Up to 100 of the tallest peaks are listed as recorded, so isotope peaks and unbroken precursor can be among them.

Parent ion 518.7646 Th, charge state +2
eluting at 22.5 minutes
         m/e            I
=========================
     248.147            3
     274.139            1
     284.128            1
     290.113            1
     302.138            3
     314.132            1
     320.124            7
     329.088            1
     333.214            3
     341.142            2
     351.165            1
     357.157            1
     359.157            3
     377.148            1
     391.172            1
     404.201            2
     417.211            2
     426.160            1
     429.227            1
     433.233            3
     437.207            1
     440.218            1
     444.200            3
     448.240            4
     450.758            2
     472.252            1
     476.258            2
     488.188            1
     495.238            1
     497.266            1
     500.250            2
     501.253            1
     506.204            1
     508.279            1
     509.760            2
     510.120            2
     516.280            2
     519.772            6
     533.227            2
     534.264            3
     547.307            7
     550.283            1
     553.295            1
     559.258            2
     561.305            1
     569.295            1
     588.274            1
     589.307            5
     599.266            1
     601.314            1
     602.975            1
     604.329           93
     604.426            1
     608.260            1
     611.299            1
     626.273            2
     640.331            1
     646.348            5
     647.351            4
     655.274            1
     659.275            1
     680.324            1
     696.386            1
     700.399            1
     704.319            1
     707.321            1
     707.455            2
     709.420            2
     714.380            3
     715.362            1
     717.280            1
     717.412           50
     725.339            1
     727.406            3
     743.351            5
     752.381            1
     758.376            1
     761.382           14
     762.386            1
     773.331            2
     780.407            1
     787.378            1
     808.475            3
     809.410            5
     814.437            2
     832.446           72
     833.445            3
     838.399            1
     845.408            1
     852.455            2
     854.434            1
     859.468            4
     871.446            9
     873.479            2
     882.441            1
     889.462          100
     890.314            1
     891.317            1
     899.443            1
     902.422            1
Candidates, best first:
1. FGDLGVDSVK: 0.90
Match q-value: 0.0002 | Specificity: one end was not made by the enzyme | Order taken from the database: S8-K10
Peak labels:
889.46 → y9
604.33 → y6
832.45 → y8
717.41 → y7
871.45 → y9-18
320.12 → b3
547.31 → y5
589.31 → b6
448.24 → y4
333.21 → y3
833.45 → y8 M+1
359.16 → int. GVDS
814.44 → y8-18
509.76 → prec-18^2
704.32 → b7
561.31 → a6

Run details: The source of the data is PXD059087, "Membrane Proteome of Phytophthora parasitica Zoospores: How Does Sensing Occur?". The sample was taken from Phytophthora nicotianae. Protein digestion was performed with trypsin. The data come from timsTOF Pro.